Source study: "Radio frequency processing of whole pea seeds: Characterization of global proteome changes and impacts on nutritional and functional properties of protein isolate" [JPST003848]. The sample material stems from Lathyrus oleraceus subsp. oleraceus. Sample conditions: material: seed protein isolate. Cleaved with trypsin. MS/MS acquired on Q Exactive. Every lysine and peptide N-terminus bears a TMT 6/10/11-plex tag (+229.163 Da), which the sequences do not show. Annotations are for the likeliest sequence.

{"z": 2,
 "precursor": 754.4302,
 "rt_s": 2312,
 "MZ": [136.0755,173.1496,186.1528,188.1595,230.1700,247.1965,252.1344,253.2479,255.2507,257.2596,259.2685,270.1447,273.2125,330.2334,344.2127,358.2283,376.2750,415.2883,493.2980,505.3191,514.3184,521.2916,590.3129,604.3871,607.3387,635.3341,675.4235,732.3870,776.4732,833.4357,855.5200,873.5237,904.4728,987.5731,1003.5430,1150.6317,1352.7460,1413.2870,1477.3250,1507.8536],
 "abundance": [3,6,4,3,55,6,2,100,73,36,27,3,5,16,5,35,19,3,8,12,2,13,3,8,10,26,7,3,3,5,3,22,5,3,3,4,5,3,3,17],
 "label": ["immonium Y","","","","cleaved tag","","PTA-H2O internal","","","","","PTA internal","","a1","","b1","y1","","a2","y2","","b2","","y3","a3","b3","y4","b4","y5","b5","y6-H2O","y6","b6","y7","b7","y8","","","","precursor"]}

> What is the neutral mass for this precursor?
1506.846 Da. Working: subtract the proton mass 1.00728 from the m/z, then multiply by 2.

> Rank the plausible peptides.
QYNPTAVEK
Reliability: confident, 99%